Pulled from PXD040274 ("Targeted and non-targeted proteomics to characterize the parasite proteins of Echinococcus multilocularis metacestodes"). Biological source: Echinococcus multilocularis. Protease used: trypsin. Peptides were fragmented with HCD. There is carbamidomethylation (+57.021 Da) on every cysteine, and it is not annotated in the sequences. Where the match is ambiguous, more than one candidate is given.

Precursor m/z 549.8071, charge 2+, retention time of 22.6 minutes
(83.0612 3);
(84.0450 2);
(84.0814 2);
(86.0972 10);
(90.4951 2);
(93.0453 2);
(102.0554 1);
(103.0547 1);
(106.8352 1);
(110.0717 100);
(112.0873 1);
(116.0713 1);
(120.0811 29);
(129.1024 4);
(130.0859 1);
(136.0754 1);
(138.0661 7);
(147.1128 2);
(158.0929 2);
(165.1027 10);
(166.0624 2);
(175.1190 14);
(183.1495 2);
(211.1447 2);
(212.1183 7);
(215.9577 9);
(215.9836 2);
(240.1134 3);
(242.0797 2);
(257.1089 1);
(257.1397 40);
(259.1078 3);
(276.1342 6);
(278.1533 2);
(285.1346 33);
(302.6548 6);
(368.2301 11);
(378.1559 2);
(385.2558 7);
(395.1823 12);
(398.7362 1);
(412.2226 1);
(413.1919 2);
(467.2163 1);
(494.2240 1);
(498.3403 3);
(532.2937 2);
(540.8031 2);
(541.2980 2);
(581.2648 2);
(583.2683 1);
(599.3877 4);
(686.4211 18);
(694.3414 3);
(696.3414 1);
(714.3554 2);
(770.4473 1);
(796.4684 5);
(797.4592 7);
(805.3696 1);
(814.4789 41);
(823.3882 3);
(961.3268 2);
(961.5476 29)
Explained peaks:
  175.1190 y1
  385.2558 y3
  498.3403 y4
  599.3877 y5
  686.4211 y6
  814.4789 y7
  961.5476 y8
  285.1346 b2
  413.1919 b3
  714.3554 b6
  158.0929 y1-NH3
  368.2301 y3-NH3
  796.4684 y7-H2O
  797.4592 y7-NH3
  398.7362 y7-H2O++
  395.1823 b3-H2O
  583.2683 b5-H2O
  696.3414 b6-H2O
  257.1397 a2
  540.8031 precursor-H2O++
  541.2980 precursor-NH3++
  183.1495 internal LP-CO
  211.1447 internal LP
  276.1342 internal FQ
  84.0450 Imm-Q-NH3
  86.0972 Imm-L/I
  110.0717 Imm-H
  112.0873 Imm-R-NH3
  120.0811 Imm-F
Interpretation: HFQSTLPLR
Est. probability: 0.99
Modified residues: none | Bonds covered: 7 of 8 | Precursor neutral mass: 1097.600 Da | Order taken from the database: P7-L8